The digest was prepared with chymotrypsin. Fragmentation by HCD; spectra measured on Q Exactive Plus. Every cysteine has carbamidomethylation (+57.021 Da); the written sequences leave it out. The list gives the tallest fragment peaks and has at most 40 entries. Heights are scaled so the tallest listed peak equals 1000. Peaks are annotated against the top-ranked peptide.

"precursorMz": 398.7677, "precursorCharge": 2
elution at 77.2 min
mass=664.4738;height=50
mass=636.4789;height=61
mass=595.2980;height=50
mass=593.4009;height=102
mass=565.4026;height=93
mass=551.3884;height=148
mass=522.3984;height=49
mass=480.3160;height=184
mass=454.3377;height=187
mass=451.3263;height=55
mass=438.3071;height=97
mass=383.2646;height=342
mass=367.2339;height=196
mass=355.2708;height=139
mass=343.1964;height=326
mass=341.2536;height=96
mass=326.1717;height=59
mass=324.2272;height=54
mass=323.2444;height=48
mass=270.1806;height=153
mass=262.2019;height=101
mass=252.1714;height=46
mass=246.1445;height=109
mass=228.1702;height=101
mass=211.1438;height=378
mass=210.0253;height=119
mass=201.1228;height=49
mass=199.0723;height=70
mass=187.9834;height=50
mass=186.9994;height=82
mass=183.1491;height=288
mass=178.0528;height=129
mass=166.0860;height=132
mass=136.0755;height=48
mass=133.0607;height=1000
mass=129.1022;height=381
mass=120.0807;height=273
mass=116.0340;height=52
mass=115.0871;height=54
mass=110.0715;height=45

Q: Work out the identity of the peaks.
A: y1-NH3 (116.0340) | y1 (133.0607) | b2-NH3 (211.1438) | b2 (228.1702) | y2 (246.1445) | b3-H2O (323.2444) | b3-NH3 (324.2272) | y3-NH3 (326.1717) | b3 (341.2536) | y3 (343.1964) | internal-KLL (355.2708) | b4 (454.3377) | b5 (551.3884) | a6 (636.4789) | b6 (664.4738)

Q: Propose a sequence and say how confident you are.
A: VKLLPLN, 98%

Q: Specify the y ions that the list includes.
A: y1, y2 and y3.